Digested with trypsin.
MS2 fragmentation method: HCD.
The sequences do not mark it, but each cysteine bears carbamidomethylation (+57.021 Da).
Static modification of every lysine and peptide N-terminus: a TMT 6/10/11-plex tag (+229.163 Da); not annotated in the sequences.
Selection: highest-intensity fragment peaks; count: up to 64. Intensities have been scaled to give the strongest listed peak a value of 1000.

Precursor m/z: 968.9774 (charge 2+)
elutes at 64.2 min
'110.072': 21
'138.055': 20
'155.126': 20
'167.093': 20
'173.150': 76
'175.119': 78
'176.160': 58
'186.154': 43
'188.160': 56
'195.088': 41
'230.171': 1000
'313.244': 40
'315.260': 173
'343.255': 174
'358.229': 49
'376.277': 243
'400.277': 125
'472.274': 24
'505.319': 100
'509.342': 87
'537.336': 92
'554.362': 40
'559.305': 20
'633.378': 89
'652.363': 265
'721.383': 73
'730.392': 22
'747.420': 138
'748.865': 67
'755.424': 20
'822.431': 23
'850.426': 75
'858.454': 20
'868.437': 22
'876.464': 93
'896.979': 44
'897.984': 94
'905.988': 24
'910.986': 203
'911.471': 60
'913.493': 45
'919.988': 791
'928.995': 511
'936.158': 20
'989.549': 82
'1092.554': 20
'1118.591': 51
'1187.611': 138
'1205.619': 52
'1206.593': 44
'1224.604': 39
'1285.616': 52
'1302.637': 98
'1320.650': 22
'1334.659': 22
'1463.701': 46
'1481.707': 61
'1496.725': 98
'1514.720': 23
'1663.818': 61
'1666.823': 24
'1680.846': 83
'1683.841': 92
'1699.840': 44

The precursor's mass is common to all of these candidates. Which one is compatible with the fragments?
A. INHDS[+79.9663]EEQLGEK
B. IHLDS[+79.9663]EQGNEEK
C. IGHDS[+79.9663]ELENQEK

Pick C, IGHDS[+79.9663]ELENQEK. b and y ions with a match: 3 for A, 3 for B and 11 for C.

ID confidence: 99%
Fragment annotation:
| m/z | ion |
|---|---|
| 376.277 | y1+ |
| 505.319 | y2+ |
| 633.378 | y3+ |
| 747.420 | y4+ |
| 876.464 | y5+ |
| 989.549 | y6+ |
| 1118.591 | y7+ |
| 343.255 | b1+ |
| 400.277 | b2+ |
| 537.336 | b3+ |
| 652.363 | b4+ |
| 730.392 | y4-NH3+ |
| 858.454 | y5-H2O+ |
| 1187.611 | y8-H3PO4+ |
| 1302.637 | y9-H3PO4+ |
| 1496.725 | y11-H3PO4+ |
| 748.865 | y11-H3PO4++ |
| 721.383 | b5-H3PO4+ |
| 850.426 | b6-H3PO4+ |
| 1092.554 | b8-H3PO4+ |
| 1206.593 | b9-H3PO4+ |
| 1334.659 | b10-H3PO4+ |
| 1463.701 | b11-H3PO4+ |
| 315.260 | a1+ |
| 509.342 | a3+ |
| 919.988 | parent-H3PO4++ |
| 167.093 | int. GH-CO |
| 195.088 | int. GH |
| 110.072 | H immonium |
| 230.171 | intact tag |